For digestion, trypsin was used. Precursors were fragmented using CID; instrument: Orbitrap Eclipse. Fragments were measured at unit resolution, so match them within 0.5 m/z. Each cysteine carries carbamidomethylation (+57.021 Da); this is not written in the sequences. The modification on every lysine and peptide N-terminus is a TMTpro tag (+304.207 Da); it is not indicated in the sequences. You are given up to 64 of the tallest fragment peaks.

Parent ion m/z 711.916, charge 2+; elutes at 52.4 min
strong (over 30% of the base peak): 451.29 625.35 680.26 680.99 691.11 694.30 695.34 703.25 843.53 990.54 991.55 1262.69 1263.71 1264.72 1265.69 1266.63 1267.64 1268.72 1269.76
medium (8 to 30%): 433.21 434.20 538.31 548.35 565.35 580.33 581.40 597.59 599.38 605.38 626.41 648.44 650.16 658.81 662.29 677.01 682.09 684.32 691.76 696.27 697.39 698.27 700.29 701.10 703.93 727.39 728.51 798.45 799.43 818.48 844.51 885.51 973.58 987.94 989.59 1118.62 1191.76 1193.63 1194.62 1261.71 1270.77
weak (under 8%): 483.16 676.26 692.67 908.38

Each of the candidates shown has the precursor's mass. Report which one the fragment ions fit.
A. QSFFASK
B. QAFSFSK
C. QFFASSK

C

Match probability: 0.99
Identified fragments: b1+ = 433.21; y1+ = 451.29; y2+ = 538.31; b2+ = 580.33; y3+ = 625.35; y3+ iso1 = 626.41; precursor-H2O++ = 703.25; b3+ = 727.39; b4+ = 798.45; y5+ = 843.53; y5+ iso1 = 844.51; b5+ = 885.51; y6+ = 990.54; y6+ iso1 = 991.55